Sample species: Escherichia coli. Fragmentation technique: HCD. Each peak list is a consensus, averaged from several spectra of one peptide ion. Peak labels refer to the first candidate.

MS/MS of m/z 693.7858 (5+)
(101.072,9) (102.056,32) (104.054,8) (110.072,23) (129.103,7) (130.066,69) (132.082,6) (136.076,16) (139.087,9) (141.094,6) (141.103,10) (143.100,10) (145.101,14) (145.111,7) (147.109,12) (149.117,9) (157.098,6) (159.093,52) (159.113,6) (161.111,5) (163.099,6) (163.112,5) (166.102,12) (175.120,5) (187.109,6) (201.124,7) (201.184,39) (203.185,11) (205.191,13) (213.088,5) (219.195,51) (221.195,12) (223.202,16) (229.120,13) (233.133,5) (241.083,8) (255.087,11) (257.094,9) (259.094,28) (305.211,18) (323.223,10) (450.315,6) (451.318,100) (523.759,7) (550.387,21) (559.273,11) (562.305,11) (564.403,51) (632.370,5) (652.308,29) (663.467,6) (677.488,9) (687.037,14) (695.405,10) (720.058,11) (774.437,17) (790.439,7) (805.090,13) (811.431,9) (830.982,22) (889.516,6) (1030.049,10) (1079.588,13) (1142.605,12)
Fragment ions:
101.072,imm(Q)
102.056,imm(E)
110.072,imm(H)
159.093,imm(W)
305.211,tag ion
451.318,y1
564.403,y2
632.370,b4
677.488,y3
687.037,b18+++
695.405,y9-NH3++
720.058,b19+++
774.437,b13++
790.439,b6
830.982,b14++
889.516,b7
1030.049,b18++
1079.588,b19++
What it could be:
  (+304.21)-QAGATGVVTALHHIPN(+0.98)GEVWSVEEILK(+304.21) | fairly high, 90%
Mods: an iTRAQ 8-plex tag on the N-terminus, deamidation on N16 and an iTRAQ 8-plex tag on K27; Theoretical neutral mass: 3463.8925 Da; Matched intensity: 41%; Backbone bonds with an ion: 10 of 26; Protein match: Mannonate dehydratase (uxuA, P24215); Position in protein: 21-47; Organism: Escherichia coli; Order not shown by the fragments: Q1-A4, T5-G6, V8-H13, P15-E18, W20-E24